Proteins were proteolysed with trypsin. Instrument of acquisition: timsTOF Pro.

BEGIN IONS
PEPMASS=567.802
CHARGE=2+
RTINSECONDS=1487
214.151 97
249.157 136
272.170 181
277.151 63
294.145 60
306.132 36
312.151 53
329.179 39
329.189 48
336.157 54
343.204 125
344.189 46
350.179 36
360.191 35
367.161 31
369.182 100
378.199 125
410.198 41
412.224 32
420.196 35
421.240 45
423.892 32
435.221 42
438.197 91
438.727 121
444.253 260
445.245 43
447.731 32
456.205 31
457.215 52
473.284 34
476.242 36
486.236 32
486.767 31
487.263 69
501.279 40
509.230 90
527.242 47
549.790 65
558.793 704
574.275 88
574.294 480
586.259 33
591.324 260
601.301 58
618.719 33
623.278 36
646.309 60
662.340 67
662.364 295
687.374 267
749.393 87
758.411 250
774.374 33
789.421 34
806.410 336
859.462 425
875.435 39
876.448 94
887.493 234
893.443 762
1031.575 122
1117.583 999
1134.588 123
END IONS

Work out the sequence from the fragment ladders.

The precursor, m/z 567.802 with charge state 2+, has neutral mass 1133.589 Da.

y ladder as read from the C-terminus, with water plus a proton (19.018) as the base:
y2 272.170: +253.152 = maybe P + R; order not shown
y3 343.204: +71.034 = A
y4 444.253: +101.049 = T
y5 591.324: +147.071 = F
y6 662.364: +71.040 = A
y7 749.393: +87.029 = S
y8 806.410: +57.017 = G
y9 893.443: +87.033 = S
The last y ion falls 241.15 short of MH+, which corresponds to maybe L/I + Q; order not shown

These singly charged ions give only part of the sequence: <241.15>SGSAFTA<253.152>.

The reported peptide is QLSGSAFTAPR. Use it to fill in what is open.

QL accounts for the 241.15 gap (calc. 241.143).
PR accounts for the 253.152 gap (calc. 253.154).
Peptide mass: 1133.583 Da (calculated).

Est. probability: 0.99
Fragment annotation:
a2 214.151
y2 272.170
b3-NH3 312.151
b3 329.179
y3 343.204
b4-NH3 369.182
y4 444.253
b5-NH3 456.205
b6-NH3 527.242
precursor-H2O 2+ 558.793
y5-NH3 574.294
y5 591.324
y6 662.364
y7 749.393
b8-H2O 774.374
y8 806.410
y9-H2O 875.435
y9 893.443
precursor 1134.588